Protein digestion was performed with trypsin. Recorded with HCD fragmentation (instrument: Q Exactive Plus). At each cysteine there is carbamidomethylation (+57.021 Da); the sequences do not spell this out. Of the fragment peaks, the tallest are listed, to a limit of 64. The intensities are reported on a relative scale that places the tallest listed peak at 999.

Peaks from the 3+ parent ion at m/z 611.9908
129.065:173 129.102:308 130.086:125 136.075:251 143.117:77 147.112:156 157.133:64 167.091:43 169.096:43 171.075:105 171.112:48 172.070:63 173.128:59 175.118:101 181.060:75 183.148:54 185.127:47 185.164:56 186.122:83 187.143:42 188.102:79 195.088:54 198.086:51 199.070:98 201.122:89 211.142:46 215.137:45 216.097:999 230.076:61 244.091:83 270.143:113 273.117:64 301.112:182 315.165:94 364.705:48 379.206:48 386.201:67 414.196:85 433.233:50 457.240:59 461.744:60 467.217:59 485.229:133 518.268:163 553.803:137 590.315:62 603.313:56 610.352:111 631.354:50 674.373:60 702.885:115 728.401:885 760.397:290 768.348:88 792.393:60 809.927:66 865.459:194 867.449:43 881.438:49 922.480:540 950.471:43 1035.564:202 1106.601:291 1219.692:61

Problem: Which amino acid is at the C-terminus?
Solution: R, that is, arginine.

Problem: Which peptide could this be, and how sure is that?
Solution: TNVN[+0.9840]GGAIAIGHPLGASGAR (confidence 99%)

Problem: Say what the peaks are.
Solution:
- y1 +R, 175.118
- y6, 518.268
- y7 +L, 631.354
- y8 +P, 728.401
- y8^2, 364.705
- y9 +H, 865.459
- y9^2, 433.233
- y10 +G, 922.480
- y10^2, 461.744
- y11 +I, 1035.564
- y12 +A, 1106.601
- y12^2, 553.803
- y13 +I, 1219.692
- y15^2 +GA, 674.373
- y16^2 +G, 702.885
- y17^2 +N[+0.9840], 760.397
- y18^2 +V, 809.927
- b2 +TN, 216.097
- b3 +V, 315.165
- b2-H2O, 198.086
- b2-NH3, 199.070
- a2, 188.102
- internal GA, 129.065
- internal IG-CO, 143.117
- internal AI-CO, 157.133
- internal GH-CO, 167.091
- internal IG, 171.112
- internal PL-CO, 183.148
- internal AI, 185.127
- internal GH, 195.088
- internal PL, 211.142
- internal N[+0.9840]GG, 230.076
- internal GASG, 273.117
- internal N[+0.9840]GGA, 301.112
- internal AIGH, 379.206

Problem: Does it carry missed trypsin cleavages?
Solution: None were missed.